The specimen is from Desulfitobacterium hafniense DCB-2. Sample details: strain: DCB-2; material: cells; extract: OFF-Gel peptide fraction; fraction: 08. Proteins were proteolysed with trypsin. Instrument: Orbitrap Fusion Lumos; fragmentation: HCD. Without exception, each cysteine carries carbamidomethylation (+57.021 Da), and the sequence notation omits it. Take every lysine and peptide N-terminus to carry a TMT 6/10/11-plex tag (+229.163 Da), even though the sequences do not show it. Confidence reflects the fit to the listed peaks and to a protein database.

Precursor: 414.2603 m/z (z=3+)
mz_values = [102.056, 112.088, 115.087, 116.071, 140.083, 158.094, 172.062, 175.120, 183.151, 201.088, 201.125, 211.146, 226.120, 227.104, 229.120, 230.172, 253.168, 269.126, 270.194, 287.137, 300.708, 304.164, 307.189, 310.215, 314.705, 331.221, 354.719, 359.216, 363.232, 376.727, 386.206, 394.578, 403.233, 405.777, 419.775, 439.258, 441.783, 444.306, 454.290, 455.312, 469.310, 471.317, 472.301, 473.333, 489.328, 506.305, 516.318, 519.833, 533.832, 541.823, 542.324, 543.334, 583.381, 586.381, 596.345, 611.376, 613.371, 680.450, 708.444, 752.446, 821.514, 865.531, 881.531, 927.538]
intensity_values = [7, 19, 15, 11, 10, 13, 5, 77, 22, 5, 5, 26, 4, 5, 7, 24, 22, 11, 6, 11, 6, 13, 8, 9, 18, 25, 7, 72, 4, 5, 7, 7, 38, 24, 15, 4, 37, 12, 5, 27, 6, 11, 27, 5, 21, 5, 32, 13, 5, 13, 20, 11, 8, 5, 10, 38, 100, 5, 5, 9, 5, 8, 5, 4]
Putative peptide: EIRPLVER
How sure: firm
Molecular formula: C52[13C]4H98N15[15N]O15 | Theoretical neutral mass: 1239.7502 Da | Matched intensity: 72% | Protein: Endonuclease MutS2 (mutS2, B8G0M9) | Location: 72-79 | Observed mass: 1239.759 Da | Residues whose order the peaks leave open: none
Annotated peaks: 175.12 y1 | 304.16 y2 | 403.23 y3 | 516.32 y4 | 613.37 y5 | 307.19 y5++ | 441.78 y7++ | 359.22 b1 | 472.30 b2 | 314.71 b3++ | 363.23 b4++ | 419.78 b5++ | 469.31 b6++ | 533.83 b7++ | 158.09 y1-NH3 | 287.14 y2-NH3 | 386.21 y3-NH3 | 596.35 y5-NH3 | 752.45 y6-NH3 | 376.73 y6-NH3++ | 865.53 y7-NH3 | 454.29 b2-H2O | 611.38 b3-NH3 | 354.72 b4-NH3++ | 821.51 b5-NH3 | 331.22 a1 | 444.31 a2 | 183.15 PL-CO internal | 201.13 VE-CO internal | 211.15 PL internal | 229.12 VE internal | 270.19 IR internal | 310.22 PLV internal | 439.26 PLVE internal | 102.06 Imm-E | 112.09 Imm-R-NH3 | 230.17 cleaved tag